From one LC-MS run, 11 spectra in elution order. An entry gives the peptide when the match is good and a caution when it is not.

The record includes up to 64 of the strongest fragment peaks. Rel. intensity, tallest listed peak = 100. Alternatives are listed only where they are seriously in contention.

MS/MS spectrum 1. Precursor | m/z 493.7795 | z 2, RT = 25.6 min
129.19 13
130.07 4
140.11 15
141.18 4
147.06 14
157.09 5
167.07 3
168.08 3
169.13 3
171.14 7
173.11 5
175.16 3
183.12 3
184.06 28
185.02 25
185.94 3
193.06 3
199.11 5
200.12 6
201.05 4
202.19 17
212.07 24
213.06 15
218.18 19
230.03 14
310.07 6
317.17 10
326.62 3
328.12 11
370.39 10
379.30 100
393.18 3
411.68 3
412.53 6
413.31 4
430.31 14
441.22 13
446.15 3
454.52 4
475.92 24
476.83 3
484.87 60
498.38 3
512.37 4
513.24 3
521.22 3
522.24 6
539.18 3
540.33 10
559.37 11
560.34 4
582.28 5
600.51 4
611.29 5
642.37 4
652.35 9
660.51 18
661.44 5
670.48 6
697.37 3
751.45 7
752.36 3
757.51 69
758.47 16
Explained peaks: y7++ (379.30), y7+ (757.51), precursor-H2O++ (484.87), b2-H2O+ (212.07), y2+ (218.18), y6+ (660.51), a2+ (202.19), y7+ isotope (758.47), y4+ (430.31), y1+ (147.06), b2+ (230.03), y1-H2O+ (129.19), y5+ (559.37), y7-H2O++ (370.39), y3+ (317.17), b5-NH3+ (540.33), b6-H2O+ (652.35), b7-H2O+ (751.45), y2-H2O+ (200.12), b6+ (670.48), b3-NH3+ (310.07), y6+ isotope (661.44), y5+ isotope (560.34), b5-H2O+ (539.18)
Match: QTPTEIVAK
Reliability: confident, 99%

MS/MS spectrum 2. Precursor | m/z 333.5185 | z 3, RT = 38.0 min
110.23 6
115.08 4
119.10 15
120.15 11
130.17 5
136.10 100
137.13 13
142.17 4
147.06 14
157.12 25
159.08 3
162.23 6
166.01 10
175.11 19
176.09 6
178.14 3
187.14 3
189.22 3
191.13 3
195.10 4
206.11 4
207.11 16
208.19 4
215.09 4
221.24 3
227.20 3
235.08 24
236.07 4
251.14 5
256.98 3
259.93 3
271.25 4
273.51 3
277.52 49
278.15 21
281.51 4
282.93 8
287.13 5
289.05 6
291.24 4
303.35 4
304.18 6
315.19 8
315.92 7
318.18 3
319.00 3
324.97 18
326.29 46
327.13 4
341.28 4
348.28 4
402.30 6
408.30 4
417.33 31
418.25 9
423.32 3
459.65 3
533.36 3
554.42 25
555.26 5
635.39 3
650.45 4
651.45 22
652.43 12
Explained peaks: immonium Y (136.10), y4++ (277.52), y5++ (326.29), y3+ (417.33), y1-H2O+ (157.12), y4+ (554.42), b2+ (235.08), y5+ (651.45), y1+ (175.11), a2+ (207.11), y5+ isotope (652.43), b5-H2O++ (282.93), y2+ (304.18), immonium H (110.23), y4+ isotope (555.26)
Match: YAIPHLER
Reliability: confident, 99%

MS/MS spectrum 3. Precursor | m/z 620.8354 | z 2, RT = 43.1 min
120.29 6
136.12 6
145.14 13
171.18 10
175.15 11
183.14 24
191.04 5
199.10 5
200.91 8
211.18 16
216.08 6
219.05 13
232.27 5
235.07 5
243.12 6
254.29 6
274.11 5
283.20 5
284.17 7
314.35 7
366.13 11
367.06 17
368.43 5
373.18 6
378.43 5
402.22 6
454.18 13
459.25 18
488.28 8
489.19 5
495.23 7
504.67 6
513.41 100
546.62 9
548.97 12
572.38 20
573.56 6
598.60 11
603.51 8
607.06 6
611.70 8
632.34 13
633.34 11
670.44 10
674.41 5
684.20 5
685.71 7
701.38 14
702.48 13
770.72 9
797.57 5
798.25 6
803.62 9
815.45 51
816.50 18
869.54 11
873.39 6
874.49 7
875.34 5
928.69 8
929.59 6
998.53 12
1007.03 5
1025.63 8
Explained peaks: y9++ (513.41), y7+ (815.45), y5+ (572.38), y7+ isotope (816.50), y4+ (459.25), y6+ (701.38), b2+ (145.14), y10++ (548.97), y1+ (175.15), precursor-H2O++ (611.70), y9+ (1025.63), y5+ isotope (573.56), b3+ (216.08), b3-NH3+ (199.10), y2+ (274.11)
Match: SGAPINEINAVR
Reliability: confident, 99%

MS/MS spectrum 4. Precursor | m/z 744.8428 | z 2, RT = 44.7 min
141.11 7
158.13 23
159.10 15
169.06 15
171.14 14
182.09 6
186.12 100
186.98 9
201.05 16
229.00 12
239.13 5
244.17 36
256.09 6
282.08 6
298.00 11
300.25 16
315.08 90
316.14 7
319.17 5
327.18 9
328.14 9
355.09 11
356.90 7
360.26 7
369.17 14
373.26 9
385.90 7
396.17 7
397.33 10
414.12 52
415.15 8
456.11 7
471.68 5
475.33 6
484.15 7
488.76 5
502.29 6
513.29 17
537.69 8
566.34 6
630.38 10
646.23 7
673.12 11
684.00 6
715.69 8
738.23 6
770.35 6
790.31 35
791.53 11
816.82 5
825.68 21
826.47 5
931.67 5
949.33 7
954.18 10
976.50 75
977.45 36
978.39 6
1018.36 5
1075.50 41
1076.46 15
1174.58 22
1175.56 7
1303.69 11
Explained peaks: b2+ (186.12), b3+ (315.08), y7+ (976.50), b4+ (414.12), y8+ (1075.50), y7+ isotope (977.45), y2+ (244.17), y6+ (790.31), a2+ (158.13), y9+ (1174.58), b5+ (513.29), immonium W (159.10), b2-NH3+ (169.06), y8+ isotope (1076.46), y10+ (1303.69), b3-NH3+ (298.00), y5+ (630.38), b4-NH3+ (397.33), y3+ (373.26), b4+ isotope (415.15), b4-H2O+ (396.17), y9+ isotope (1175.56), y4+ (502.29), y7++ (488.76)
Match: NAEVVWC(cam)QEEPK
Reliability: confident, 99%

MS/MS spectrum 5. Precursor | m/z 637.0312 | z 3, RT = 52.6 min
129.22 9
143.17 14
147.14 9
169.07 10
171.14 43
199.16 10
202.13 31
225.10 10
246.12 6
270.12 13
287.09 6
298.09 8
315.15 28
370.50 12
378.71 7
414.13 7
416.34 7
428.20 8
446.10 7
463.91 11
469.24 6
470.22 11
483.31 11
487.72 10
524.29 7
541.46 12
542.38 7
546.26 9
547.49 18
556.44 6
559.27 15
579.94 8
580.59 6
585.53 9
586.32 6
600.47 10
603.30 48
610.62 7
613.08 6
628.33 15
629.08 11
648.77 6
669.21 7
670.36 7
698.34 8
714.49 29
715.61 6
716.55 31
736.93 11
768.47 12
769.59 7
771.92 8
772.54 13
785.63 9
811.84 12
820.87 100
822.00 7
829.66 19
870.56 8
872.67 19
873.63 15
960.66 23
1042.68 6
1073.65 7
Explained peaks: y18++ (820.87), b2+ (171.14), y8+ (714.49), y10+ (872.67), y18+++ (547.49), a2+ (143.17), b3+ (270.12), y9-NH3+ (768.47), b10++ or y5-NH3+ (470.22), y6+ (600.47), y1-H2O+ (129.22), y1+ (147.14), y9+ (785.63), y17++ (771.92), y4+ (416.34), y9-NH3+ isotope (769.59), y8+ isotope (715.61), y2+ (246.12), y19+++ (580.59), y12+ (1042.68)
Match: VAVPAEGKDAVSAGGLAVAVK
Reliability: confident, 99%

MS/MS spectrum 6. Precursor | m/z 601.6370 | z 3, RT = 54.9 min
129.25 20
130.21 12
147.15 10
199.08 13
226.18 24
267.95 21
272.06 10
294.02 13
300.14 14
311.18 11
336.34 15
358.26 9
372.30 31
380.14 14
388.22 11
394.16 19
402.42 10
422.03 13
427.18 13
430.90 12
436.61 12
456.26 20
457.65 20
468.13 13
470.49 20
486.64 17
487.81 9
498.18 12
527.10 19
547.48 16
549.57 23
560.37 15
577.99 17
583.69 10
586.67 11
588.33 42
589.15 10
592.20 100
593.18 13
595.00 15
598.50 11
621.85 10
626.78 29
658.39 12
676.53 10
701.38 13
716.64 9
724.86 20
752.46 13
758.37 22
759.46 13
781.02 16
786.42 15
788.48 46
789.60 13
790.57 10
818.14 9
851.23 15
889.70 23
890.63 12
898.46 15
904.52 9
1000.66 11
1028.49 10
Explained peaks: y5+ (588.33), y3+ (372.30), y7+ (758.37), b9++ (457.65), b6+ (527.10), b8+ (786.42), b3+ (300.14), y6+ (701.38), y14++ (752.46), y7+ isotope (759.46), b7+ (658.39), a3+ (272.06), y5+ isotope (589.15), y1+ (147.15), b14++ or y13++ (716.64), y15++ (818.14)
Match: APMAGVMQQMGLTDPKK
Reliability: confident, 99%

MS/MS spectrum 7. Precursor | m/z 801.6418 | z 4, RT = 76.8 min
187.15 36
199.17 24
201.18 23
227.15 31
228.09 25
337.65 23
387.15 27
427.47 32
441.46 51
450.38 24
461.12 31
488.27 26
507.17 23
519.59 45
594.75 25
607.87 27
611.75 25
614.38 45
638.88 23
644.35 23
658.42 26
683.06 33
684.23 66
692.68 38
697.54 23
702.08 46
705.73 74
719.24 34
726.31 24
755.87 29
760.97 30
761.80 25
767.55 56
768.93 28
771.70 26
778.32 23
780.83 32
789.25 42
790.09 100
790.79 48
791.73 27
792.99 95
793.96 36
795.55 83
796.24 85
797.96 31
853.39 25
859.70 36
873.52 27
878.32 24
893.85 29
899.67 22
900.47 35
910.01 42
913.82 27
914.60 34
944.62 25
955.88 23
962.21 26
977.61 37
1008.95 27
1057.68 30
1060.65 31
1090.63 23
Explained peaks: y19+++ (705.73), y7+ (789.25), b9+ (977.61), y19++ (1057.68), y18++ (1008.95), y15++ (873.52), y17++ (944.62), b10+ (1090.63), y2-NH3+ (201.18), y6++ (337.65)
Match: GLVEGKYDDLPEAAFYM(ox)VGTIEDAQEKAK
Reliability: fairly confident, 90%

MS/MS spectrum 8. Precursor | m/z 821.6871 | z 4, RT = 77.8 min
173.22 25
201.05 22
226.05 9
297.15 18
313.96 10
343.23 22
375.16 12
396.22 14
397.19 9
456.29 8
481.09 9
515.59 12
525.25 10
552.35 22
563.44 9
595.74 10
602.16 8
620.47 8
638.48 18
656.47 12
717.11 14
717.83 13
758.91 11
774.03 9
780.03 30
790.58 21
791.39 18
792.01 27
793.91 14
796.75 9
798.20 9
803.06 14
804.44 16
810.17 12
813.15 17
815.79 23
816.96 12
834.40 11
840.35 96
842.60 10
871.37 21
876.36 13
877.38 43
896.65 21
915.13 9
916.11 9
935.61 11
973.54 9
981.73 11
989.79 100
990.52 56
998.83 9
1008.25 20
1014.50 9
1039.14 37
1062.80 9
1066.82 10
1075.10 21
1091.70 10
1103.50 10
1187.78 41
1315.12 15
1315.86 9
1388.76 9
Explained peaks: y18++ (989.79), y15++ (840.35), b11-H2O+ (990.52), y19++ (1039.14), y23+++ (792.01), a2+ (173.22), b2+ (201.05), y16++ (896.65), y14++ (790.58), b7-H2O+ (638.48), y26++ (1315.12), y13++ or y20+++ (717.11), b7+ (656.47), y3+ (375.16), b23++ (1091.70), b6-H2O+ (525.25), y9+ (973.54)
Match: TVIATGLPASPGAAVGEIVFNSEEAEAAKKAER
Reliability: fairly confident, 90%

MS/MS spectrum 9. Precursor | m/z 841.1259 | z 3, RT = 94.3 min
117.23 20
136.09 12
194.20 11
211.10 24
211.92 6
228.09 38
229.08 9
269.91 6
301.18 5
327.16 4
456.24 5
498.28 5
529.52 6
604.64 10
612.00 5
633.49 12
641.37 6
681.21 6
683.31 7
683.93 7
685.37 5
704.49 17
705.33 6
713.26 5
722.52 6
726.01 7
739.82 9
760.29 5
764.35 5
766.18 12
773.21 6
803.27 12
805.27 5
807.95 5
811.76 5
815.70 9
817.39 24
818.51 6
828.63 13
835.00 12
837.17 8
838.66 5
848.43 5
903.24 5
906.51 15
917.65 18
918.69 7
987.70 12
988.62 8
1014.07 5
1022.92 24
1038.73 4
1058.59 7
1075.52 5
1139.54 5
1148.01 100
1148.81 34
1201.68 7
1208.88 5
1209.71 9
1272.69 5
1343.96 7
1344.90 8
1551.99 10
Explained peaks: y23++ (1148.01), b2+ (228.09), b2-NH3+ (211.10), y7+ (817.39), y6+ (704.49), y5+ (633.49), y9+ (987.70), y18+++ (604.64), y9+ isotope (988.62), y7+ isotope (818.51), y6+ isotope (705.33)
Match: VQPGDTILFHAAAGGVGLIATQWAK
Reliability: tentative, 60%
Other possibilities: none of these, tentative, 40%

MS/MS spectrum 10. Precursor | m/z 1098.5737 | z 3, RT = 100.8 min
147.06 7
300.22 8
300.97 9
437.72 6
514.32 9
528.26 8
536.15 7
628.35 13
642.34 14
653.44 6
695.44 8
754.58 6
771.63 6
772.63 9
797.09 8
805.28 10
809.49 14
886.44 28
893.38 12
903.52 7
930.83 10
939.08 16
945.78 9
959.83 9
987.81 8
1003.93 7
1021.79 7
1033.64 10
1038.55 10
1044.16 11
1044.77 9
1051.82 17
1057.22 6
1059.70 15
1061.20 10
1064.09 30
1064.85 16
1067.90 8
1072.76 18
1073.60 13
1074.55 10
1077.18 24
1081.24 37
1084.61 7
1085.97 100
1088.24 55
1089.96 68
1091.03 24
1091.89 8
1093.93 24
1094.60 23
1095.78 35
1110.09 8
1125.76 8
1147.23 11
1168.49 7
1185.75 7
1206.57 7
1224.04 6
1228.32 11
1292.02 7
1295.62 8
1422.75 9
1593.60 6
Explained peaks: y19++ (1064.09), y8+ (886.44), y6+ (628.35), b10+ (1038.55), y29+++ (1061.20), y14++ (772.63), y5+ (514.32), b3+ (300.22), y10+ (1185.75), y1+ (147.06), y10-NH3+ (1168.49), b7+ (771.63)
Match: LVSSEVRPAVENILNEGLSTWLEENPAQAK
Reliability: fairly confident, 90%

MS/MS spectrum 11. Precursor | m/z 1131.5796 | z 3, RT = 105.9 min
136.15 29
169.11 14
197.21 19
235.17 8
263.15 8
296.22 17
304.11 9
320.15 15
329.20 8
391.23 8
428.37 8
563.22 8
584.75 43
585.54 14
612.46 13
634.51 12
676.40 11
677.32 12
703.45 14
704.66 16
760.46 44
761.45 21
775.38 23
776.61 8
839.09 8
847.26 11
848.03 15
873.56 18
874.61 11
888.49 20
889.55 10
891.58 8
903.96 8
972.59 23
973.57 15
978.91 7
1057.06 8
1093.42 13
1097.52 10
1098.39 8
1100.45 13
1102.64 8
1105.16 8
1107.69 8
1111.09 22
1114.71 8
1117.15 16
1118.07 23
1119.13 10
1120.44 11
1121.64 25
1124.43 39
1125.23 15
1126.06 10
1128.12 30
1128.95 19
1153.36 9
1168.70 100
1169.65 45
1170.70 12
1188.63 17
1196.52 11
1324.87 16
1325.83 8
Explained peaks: y11+ (1168.70), y11+ isotope (1169.65), y7+ (760.46), y11++ (584.75), immonium Y (136.15), b7+ (775.38), y9+ (972.59), y7+ isotope (761.45), b8+ (888.49), y8+ (873.56), b11+ (1188.63), y13+ (1324.87), y9+ isotope (973.57), y6+ (703.45), b6+ (612.46), y12++ (634.51), y8+ isotope (874.61), b12++ (676.40), b8+ isotope (889.55), y2+ (304.11), b17++ (903.96), y13+ isotope (1325.83)
Match: VLPC(cam)AAYLDGQYGIDGLYVGVPVVIGENGVER
Reliability: fairly confident, 90%

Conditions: The sample originates from Methylorubrum extorquens PA1. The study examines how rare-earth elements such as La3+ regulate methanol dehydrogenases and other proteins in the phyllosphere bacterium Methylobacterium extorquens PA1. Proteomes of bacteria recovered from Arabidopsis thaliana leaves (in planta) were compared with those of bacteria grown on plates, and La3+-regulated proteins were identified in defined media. Recorded for this sample: strain: PA1; material: bacterial cells; setting: in planta (Arabidopsis thaliana phyllosphere). Protease for the digest: trypsin. Spectra were acquired by HCD fragmentation; the instrument was Orbitrap Fusion. The fragment scans are low resolution (about ±0.5 m/z).